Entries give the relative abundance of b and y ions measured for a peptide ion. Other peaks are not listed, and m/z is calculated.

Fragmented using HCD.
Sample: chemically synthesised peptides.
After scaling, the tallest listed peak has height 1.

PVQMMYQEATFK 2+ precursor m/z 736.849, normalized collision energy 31
147.113[0.580] <y_1>, 197.128[0.700] <b_2>, 294.181[0.210] <y_2>
325.187[1.000] <b_3>, 395.229[0.230] <y_3>, 466.266[0.270] <y_4>
587.268[0.070] <b_5>, 595.309[0.370] <y_5>, 723.367[0.210] <y_6>
878.390[0.070] <b_7>, 886.430[0.680] <y_7>, 1017.471[0.630] <y_8>
1148.511[0.660] <y_9>, 1276.570[0.620] <y_10>, 1375.638[0.190] <y_11>

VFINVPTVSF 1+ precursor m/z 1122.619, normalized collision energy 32
166.086[0.050] <y_1>, 247.144[0.870] <b_2>, 253.118[0.230] <y_2>
352.187[0.150] <y_3>, 360.228[0.350] <b_3>, 453.234[0.050] <y_4>
474.271[0.890] <b_4>, 550.287[1.000] <y_5>, 573.340[0.430] <b_5>
649.356[0.080] <y_6>, 670.392[0.020] <b_6>, 771.440[0.040] <b_7>
870.508[0.030] <b_8>

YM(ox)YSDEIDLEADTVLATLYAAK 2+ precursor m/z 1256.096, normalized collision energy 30
147.113[0.040] <y_1>, 218.150[0.140] <y_2>, 289.187[0.270] <y_3>
311.106[1.000] <b_2>, 452.250[0.390] <y_4>, 474.169[0.340] <b_3>
561.201[0.070] <b_4>, 565.334[0.290] <y_5>, 666.382[0.400] <y_6>
676.228[0.200] <b_5>, 737.419[0.410] <y_7>, 805.271[0.250] <b_6>
850.503[0.430] <y_8>, 918.355[0.140] <b_7>, 949.572[0.150] <y_9>
1033.382[0.050] <b_8>, 1050.619[0.200] <y_10>, 1165.646[0.270] <y_11>
1236.683[0.580] <y_12>, 1365.726[0.520] <y_13>, 1478.810[0.190] <y_14>
1593.837[0.380] <y_15>, 1706.921[0.070] <y_16>

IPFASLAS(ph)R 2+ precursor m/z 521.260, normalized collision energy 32
175.119[0.300] <y_1>, 211.144[1.000] <b_2>, 342.117[0.040] <y_2>
358.213[0.330] <b_3>, 429.250[0.290] <b_4>, 464.718[0.420] <y_8++>
613.271[0.230] <y_5>, 684.308[0.350] <y_6>, 928.429[0.270] <y_8>

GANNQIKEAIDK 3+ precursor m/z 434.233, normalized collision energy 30
129.066[0.460] <b_2>, 147.113[0.430] <y_1>, 243.109[0.740] <b_3>
262.140[0.990] <y_2>, 352.203[0.160] <y_6++>, 375.224[0.370] <y_3>
408.745[0.020] <y_7++>, 446.261[0.650] <y_4>, 529.796[0.140] <y_9++>
575.304[1.000] <y_5>, 586.817[0.080] <y_10++>, 703.398[0.170] <y_6>
726.389[0.020] <b_7>, 816.483[0.030] <y_7>, 1058.584[0.020] <y_9>

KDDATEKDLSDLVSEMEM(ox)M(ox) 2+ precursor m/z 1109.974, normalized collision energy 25
166.053[0.230] <y_1>, 244.129[0.070] <b_2>, 313.089[0.740] <y_2>
359.156[0.210] <b_3>, 442.131[0.280] <y_3>, 573.172[0.660] <y_4>
660.284[0.140] <b_6>, 702.214[0.130] <y_5>, 788.378[0.350] <b_7>
789.246[1.000] <y_6>, 888.315[0.170] <y_7>, 889.412[0.120] <b_16++>
903.405[0.170] <b_8>, 953.933[0.260] <b_17++>, 1001.399[0.260] <y_8>
1016.490[0.370] <b_9>, 1027.451[0.740] <b_18++>, 1203.458[0.120] <y_10>
1331.633[0.150] <b_12>, 1430.701[0.480] <b_13>

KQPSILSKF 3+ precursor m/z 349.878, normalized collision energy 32
166.086[0.364] <y_1>, 257.161[0.318] <b_2>, 294.181[0.773] <y_2>
354.214[0.136] <b_3>, 381.213[1.000] <y_3>, 441.246[0.546] <b_4>
494.297[0.409] <y_4>, 554.330[0.136] <b_5>

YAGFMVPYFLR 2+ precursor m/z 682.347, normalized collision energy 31
175.119[0.080] <y_1>, 235.108[0.250] <b_2>, 288.203[0.020] <y_2>
292.129[0.240] <b_3>, 348.197[0.030] <y_5++>, 435.271[0.020] <y_3>
439.198[0.060] <b_4>, 570.238[0.050] <b_5>, 598.335[0.010] <y_4>
695.388[1.000] <y_5>, 794.456[0.350] <y_6>, 925.496[0.470] <y_7>
1072.565[0.090] <y_8>, 1129.586[0.490] <y_9>, 1200.623[0.100] <y_10>

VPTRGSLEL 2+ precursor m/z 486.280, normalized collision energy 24
132.102[0.280] <y_1>, 197.128[0.070] <b_2>, 261.145[0.070] <y_2>
356.211[0.050] <b_7++>, 374.229[0.010] <y_3>, 420.732[0.700] <b_8++>
436.745[1.000] <y_8++>, 454.277[0.020] <b_4>, 598.331[0.040] <b_6>
674.383[0.010] <y_6>, 711.415[0.320] <b_7>, 775.431[0.200] <y_7>
840.457[0.580] <b_8>, 872.484[0.380] <y_8>

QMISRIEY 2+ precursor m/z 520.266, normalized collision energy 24
182.081[0.617] <y_1>, 260.106[0.235] <b_2>, 311.124[0.086] <y_2>
390.716[0.259] <y_6++>, 429.729[0.148] <b_7++>, 580.309[0.173] <y_4>
667.341[1.000] <y_5>, 729.408[0.049] <b_6>, 780.425[0.926] <y_6>
858.450[0.099] <b_7>, 911.466[0.111] <y_7>

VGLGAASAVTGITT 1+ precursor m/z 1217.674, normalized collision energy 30
221.113[0.100] <y_2>, 398.240[0.120] <b_5>, 469.277[0.340] <b_6>
492.266[0.100] <y_5>, 556.309[0.210] <b_7>, 591.335[0.100] <y_6>
627.346[1.000] <b_8>, 726.414[0.500] <b_9>, 749.404[0.130] <y_8>
827.462[0.140] <b_10>, 884.484[0.400] <b_11>, 997.568[0.160] <b_12>

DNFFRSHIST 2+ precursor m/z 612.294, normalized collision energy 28
120.066[0.050] <y_1>, 207.098[0.160] <y_2>, 230.077[0.180] <b_2>
320.182[0.050] <y_3>, 377.146[0.050] <b_3>, 452.707[1.000] <b_7++>
457.241[0.020] <y_4>, 497.759[0.060] <y_8++>, 509.249[0.610] <b_8++>
552.765[0.620] <b_9++>, 554.780[0.120] <y_9++>, 680.315[0.030] <b_5>
700.374[0.040] <y_6>, 767.347[0.030] <b_6>, 847.442[0.070] <y_7>
904.406[0.390] <b_7>, 994.510[0.040] <y_8>, 1017.490[0.070] <b_8>

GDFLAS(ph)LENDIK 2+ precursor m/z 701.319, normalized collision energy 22
147.113[0.250] <y_1>, 260.197[0.290] <y_2>, 320.124[0.710] <b_3>
433.208[0.480] <b_4>, 489.267[0.170] <y_4>, 504.245[0.360] <b_5>
541.760[0.280] <y_9++>, 615.294[0.500] <y_10++>, 618.309[0.460] <y_5>
731.393[0.170] <y_6>, 898.392[0.680] <y_7>, 969.429[1.000] <y_8>
1082.513[0.170] <y_9>